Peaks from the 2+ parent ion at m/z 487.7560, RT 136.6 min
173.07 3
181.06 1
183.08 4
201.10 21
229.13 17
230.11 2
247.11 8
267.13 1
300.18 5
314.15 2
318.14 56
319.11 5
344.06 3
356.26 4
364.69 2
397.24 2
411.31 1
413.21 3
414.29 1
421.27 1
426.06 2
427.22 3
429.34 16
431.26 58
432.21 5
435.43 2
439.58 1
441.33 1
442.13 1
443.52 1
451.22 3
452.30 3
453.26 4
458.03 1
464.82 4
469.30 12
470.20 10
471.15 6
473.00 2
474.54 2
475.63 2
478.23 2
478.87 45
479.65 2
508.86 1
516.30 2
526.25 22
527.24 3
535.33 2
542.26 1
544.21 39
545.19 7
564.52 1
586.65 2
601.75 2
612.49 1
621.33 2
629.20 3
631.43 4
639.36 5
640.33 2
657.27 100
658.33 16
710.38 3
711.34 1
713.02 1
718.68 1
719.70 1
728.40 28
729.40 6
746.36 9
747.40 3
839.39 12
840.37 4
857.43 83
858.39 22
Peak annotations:
- y2 +EV, 247.11
- y3 +A, 318.14
- y4 +I, 431.26
- y6 +SI, 631.43
- y7 +D, 746.36
- b2 +DL, 229.13
- b3 +D, 344.06
- b6 +SII, 657.27
- b7 +A, 728.40
- b8 +E, 857.43
- y3-H2O, 300.18
- b5-H2O, 526.25
- b6-H2O, 639.36
- b7-H2O, 710.38
- b8-H2O, 839.39
- a2, 201.10
- a5, 516.30
- b5 or y5, 544.21
- prec-H2O(2+), 478.87
- y4 isotope, 432.21
- b5-H2O isotope, 527.24
- b6-H2O isotope, 640.33
- b6 isotope, 658.33
- b7-H2O isotope, 711.34
- b7 isotope, 729.40
- y7 isotope, 747.40
- b8-H2O isotope, 840.37
- b8 isotope, 858.39
ID: DLDSIIAEV, very high
Mods: none; Chemical formula: C42H71N9O17; Error: +0.7 ppm; Bond coverage: 6 of 8; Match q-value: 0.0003; Neutral mass: 973.497 Da

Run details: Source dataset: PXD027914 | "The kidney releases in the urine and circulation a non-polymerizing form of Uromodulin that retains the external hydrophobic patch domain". The sample comes from Homo sapiens. Sample conditions: method: Orbitrap Fusion Lumos, chymotrypsin digest, CID. Protease for the digest: chymotrypsin. Ion dissociation was performed by CID. The fragment scans are low resolution (about ±0.5 m/z).